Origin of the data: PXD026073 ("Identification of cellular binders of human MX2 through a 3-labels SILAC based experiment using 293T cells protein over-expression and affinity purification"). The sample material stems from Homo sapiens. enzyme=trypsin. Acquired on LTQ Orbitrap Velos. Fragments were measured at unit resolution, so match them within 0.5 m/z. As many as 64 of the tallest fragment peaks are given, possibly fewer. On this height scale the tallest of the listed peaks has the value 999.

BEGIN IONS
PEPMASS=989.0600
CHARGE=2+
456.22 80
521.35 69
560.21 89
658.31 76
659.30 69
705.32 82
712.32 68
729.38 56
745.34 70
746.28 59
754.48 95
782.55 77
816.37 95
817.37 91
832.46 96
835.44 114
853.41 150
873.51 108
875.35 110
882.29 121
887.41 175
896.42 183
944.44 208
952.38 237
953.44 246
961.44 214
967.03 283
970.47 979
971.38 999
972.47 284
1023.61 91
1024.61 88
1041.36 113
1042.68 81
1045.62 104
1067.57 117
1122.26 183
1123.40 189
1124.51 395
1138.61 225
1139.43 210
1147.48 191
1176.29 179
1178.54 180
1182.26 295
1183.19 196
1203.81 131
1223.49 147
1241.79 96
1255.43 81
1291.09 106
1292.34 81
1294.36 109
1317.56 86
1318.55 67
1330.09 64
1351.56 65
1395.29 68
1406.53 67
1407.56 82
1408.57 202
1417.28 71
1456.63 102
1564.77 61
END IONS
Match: ITVVGVGQVGMAC(+57.02)AISILGK(+4.03)
Conf.: 99%
Modifications: carbamidomethylation on C13 and a SILAC label on K20 | Theoretical neutral mass: 1976.1100 Da | Precursor mass error: -2.3 ppm | Cleavages seen: 10 of 19 | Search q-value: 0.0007 | Protein match: L-lactate dehydrogenase B chain (LDHB, P07195) | Location: 24-43 | Protein's organism: Homo sapiens | Observed mass: 1976.105 Da
Annotated peaks:
521.35	y5
705.32	y7
1067.57	y10
1124.51	y11
1223.49	y12
1351.56	y13
1408.57	y14
1564.77	y16
832.46	y17^2
853.41	b9
1041.36	b11
1456.63	b15
745.34	y15-18^2
835.44	b9-18
1255.43	b13-17
754.48	b8 or y15^2